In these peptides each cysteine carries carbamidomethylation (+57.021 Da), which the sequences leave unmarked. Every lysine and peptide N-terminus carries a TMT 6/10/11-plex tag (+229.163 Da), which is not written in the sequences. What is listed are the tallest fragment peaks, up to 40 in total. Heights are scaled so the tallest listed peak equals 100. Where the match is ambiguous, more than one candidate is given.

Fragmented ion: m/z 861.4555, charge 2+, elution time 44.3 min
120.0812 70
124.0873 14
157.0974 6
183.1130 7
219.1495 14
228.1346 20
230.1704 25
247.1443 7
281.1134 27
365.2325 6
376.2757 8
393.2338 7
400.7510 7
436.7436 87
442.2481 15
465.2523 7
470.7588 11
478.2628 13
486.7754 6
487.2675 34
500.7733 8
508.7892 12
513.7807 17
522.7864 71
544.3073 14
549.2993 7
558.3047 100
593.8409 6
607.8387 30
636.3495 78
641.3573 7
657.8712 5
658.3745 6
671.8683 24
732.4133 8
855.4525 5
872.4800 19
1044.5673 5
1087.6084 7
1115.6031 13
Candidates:
  RGTGGVDTAAVGAVFD (very high)
Modifications: only the fixed ones; Chemical formula: C71[13C]4H121N20[15N]O25; Theoretical neutral mass: 1720.8947 Da; Precursor mass error: +1.0 ppm; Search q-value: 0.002; Peptide ends: one end was not made by the enzyme
Peak annotations:
281.1134 y2
872.4800 b7
487.2675 b8^2+
1044.5673 b9
522.7864 b9^2+
1115.6031 b10
558.3047 b10^2+
607.8387 b11^2+
636.3495 b12^2+
671.8683 b13^2+
641.3573 b5-17
855.4525 b7-17
478.2628 b8-18^2+
513.7807 b9-18^2+
549.2993 b10-18^2+
1087.6084 a10
157.0974 internal GV
219.1495 internal VF-28
228.1346 internal AVG
247.1443 internal VF
120.0812 immonium F
230.1704 tag ion

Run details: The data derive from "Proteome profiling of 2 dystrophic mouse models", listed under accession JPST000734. Sample species: Mus musculus. Conditions of this sample: strain: C57BL/6 background; material: tibialis anterior muscle; health: mixed: healthy and Duchenne muscular dystrophy models; time: 80 weeks of age; multiplexed genotypes: wild type, mdx, mdx52 (3 mice each); fraction: IEF fraction 43. The proteins had been digested by trypsin. Tandem mass spectra were obtained on Q Exactive by means of HCD fragmentation.